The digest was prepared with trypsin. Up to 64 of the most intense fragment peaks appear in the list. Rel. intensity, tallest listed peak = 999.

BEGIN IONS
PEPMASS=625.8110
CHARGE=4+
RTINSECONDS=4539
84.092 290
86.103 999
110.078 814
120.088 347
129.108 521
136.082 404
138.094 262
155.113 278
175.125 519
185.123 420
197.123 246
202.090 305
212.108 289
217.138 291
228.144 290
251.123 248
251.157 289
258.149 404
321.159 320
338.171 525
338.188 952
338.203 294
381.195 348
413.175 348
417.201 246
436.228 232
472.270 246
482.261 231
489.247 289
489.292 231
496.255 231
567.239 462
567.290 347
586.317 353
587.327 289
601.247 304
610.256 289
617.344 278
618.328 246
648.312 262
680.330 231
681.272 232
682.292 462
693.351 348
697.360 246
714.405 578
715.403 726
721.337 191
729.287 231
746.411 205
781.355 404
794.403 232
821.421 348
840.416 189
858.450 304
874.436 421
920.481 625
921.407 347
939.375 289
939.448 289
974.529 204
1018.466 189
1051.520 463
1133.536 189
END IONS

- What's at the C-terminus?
  R, arginine.

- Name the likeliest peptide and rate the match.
  SGLALNHQVMVLNSPGTVDNDYR
ID confidence: very strong

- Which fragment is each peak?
  y2	338.188
b9	920.481
y1	175.125
b10	1051.520
y4	567.239
y5	682.292
b3	258.149
y6	781.355
b7	693.351
b8	821.421
b11-NH3^2	567.290
y8-H2O	921.407
y2-NH3	321.159
y11-H2O^2	610.256
y8	939.448
internal ALNH	436.228
y9-H2O	1018.466
y15^2	840.416
b11-NH3	1133.536